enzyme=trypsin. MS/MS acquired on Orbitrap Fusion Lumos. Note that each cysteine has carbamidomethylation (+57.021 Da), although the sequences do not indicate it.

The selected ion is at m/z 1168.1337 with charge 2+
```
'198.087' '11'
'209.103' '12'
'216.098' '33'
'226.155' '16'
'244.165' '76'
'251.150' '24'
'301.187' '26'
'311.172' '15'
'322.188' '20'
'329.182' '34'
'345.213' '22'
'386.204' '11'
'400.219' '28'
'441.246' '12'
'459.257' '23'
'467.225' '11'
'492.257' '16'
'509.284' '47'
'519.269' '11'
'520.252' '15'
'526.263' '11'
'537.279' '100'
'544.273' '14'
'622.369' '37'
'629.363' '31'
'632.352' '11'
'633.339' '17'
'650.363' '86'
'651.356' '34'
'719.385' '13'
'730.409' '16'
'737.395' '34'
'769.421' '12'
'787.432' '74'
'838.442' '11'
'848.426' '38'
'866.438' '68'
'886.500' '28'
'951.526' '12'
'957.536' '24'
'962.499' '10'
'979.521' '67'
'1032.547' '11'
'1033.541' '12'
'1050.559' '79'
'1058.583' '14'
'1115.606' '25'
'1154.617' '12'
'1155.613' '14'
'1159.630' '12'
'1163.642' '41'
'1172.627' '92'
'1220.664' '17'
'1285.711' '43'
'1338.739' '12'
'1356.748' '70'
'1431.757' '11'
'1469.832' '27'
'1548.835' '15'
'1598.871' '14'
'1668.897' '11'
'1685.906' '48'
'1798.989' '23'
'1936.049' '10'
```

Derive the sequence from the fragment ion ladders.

The precursor sits at m/z 1168.1337 with charge 2+, so the neutral mass is 2334.253 Da.

y ions, from the C-terminus, starting at water plus a proton (19.018):
y2 244.165: +225.147 = a gap consistent with K + P
y3 345.213: +101.048 = T
y4 459.257: +114.044 = N
y6 629.363: +170.106 = a gap consistent with A + V, or G + L/I
y7 730.409: +101.046 = T
y8 787.432: +57.023 = G
y9 886.500: +99.068 = V
y10 957.536: +71.036 = A
y11 1058.583: +101.047 = T
y12 1115.606: +57.023 = G
y13 1172.627: +57.021 = G
y14 1285.711: +113.084 = L/I
y15 1356.748: +71.037 = A
y16 1469.832: +113.084 = L/I
y17 1598.871: +129.039 = E
y18 1685.906: +87.035 = S
y19 1798.989: +113.083 = L/I
y20 1936.049: +137.060 = H
Taking the last y ion from MH+ leaves 399.21 = a stretch of undetermined residues

Beginning at a proton (1.007), read the b ions from the N-terminus:
b2 216.098: +215.091 = a gap consistent with N + T, or Q + S
b3 329.182: +113.084 = L/I
b4 400.219: +71.037 = A
b5 537.279: +137.060 = H
b6 650.363: +113.084 = L/I
b7 737.395: +87.032 = S
b8 866.438: +129.043 = E
b9 979.521: +113.083 = L/I
b10 1050.559: +71.038 = A
b11 1163.642: +113.083 = L/I
b12 1220.664: +57.022 = G
b 1548.835: +328.171 = a stretch of undetermined residues

Result: <gap 215.091>LAHLSELALGGTAVGT<gap 170.106>NT<gap 225.147>, incomplete where a mass is shown. L is written for L/I.

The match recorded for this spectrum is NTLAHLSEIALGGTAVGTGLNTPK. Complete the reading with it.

215.091: NT, 215.091 by calculation
170.106: GL, 170.106 by calculation
225.147: PK, 225.148 by calculation
Whole peptide: calculated 2334.254 Da, measured 2334.253.

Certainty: 99%
Peak assignments: 537.279 is b5, 1172.627 is y13, 650.363 is b6, 1050.559 is b10, 244.165 is y2, 787.432 is y8, 1356.748 is y15, 866.438 is b8, 979.521 is b9, 1685.906 is y18, 509.284 is a5, 1285.711 is y14, 1163.642 is b11, 848.426 is b8-H2O, 622.369 is a6, 329.182 is b3, 737.395 is b7, 216.098 is b2, 629.363 is y6, 886.500 is y9, 400.219 is b4, 1469.832 is y16, 301.187 is a3, 1115.606 is y12, 957.536 is y10, 251.150 is internal HL, 1798.989 is y19, 459.257 is y4, 345.213 is y3, 322.188 is internal LAH, 633.339 is b6-NH3, 1220.664 is b12, 226.155 is y2-H2O, 730.409 is y7, 311.172 is b3-H2O, 1548.835 is b16, 520.252 is b5-NH3, 1058.583 is y11, 1598.871 is y17, 1155.613 is y13-H2O isotope, 719.385 is b7-H2O, 209.103 is internal AH, 1033.541 is b10-NH3, 1338.739 is y15-H2O, 1159.630 is precursor-NH3²⁺, 1154.617 is y13-H2O, 951.526 is a9, 769.421 is y8-H2O, 441.246 is y4-H2O, 386.204 is internal TGLN, 198.087 is b2-H2O, 1032.547 is b10-H2O, 632.352 is b6-H2O, 467.225 is internal HLSE, 1431.757 is b15-H2O, 519.269 is b5-H2O, 838.442 is a8, 1936.049 is y20, 962.499 is b9-NH3